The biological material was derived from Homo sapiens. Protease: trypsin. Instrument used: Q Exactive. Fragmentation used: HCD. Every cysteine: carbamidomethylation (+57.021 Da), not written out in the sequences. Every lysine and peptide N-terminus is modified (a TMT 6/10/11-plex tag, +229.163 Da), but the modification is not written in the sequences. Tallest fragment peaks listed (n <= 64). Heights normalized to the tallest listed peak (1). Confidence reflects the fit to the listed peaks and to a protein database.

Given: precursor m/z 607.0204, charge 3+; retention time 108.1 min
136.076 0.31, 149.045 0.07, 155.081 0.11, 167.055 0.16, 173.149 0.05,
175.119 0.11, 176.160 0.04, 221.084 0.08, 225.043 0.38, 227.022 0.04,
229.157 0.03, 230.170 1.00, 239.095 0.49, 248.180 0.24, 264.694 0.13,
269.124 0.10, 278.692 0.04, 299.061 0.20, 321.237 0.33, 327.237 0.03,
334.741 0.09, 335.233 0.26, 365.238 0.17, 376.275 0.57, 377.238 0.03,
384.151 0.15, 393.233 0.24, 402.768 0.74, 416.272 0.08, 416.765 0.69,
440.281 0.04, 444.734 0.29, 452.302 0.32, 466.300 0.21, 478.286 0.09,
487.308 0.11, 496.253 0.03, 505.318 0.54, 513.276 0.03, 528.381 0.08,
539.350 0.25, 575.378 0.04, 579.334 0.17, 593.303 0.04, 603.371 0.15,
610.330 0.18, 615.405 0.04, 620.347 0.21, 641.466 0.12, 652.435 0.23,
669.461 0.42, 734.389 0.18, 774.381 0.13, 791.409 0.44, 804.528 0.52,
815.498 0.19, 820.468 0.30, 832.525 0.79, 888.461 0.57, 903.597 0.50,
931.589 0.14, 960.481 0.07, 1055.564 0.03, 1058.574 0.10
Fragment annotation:
376.275 → y1 +K
505.318 → y2 +E
620.347 → y3 +D
734.389 → y4 +N
791.409 → y5 +G
888.461 → y6 +P
444.734 → y6²⁺
229.157 → b2²⁺ +RA
278.692 → b3²⁺ +V
669.461 → b4 +L
335.233 → b4²⁺
832.525 → b5 +Y
416.765 → b5²⁺
931.589 → b6 +V
466.300 → b6²⁺
487.308 → y2-H2O
774.381 → y5-NH3
440.281 → b2-NH3
539.350 → b3-NH3
652.435 → b4-NH3
815.498 → b5-NH3
528.381 → a3
641.466 → a4
804.528 → a5
903.597 → a6
155.081 → int. PG
269.124 → int. PGN
384.151 → int. PGND
136.076 → imm Y
230.170 → whole tag
Suggested sequence: RAVLYVPGNDEK, confident, 99%
Formula: C76[13C]8H137N19[15N]2O23
Error: -0.6 ppm
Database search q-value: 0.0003
Observed mass: 1818.039 Da